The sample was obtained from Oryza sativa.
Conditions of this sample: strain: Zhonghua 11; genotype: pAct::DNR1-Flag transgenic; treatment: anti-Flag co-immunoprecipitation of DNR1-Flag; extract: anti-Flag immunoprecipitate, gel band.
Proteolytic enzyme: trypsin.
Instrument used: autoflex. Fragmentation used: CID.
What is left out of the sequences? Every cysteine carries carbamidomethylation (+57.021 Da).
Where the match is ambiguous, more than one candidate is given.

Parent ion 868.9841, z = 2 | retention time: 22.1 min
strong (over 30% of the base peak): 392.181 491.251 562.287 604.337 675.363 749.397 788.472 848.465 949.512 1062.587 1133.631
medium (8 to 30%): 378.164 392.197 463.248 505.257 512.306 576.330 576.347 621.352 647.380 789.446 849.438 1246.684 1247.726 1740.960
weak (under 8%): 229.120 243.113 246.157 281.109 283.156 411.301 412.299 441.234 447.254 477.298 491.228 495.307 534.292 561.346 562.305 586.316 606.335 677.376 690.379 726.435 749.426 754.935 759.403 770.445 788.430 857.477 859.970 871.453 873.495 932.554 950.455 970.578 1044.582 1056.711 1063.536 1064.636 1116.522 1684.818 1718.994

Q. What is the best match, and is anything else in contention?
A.
#1 LDYVLALTVENFLAR | very strong, 99%

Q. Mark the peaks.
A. {"229.120": "b2+", "246.157": "y2+", "378.164": "internal DYV", "392.181": "b3+", "491.251": "b4+", "586.316": "b5-H2O+", "604.337": "b5+", "647.380": "a6+", "675.363": "b6+", "749.397": "y6+", "754.935": "y13++", "770.445": "b7-H2O+", "848.465": "y7+", "859.970": "p-H2O++", "949.512": "y8+", "970.578": "b9-H2O+", "1044.582": "y9-H2O+", "1062.587": "y9+", "1133.631": "y10+"}

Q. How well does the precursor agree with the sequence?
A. The mass error is +1.6 ppm, as the calculated m/z is 868.9827.

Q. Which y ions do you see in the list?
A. y2, y6, y7, y8, y9, y10 and y13.

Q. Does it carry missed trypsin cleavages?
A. None.

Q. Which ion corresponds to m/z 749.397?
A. Ion y6+ is the peak at m/z 749.397: the last 6 residues (ENFLAR), charge 1+.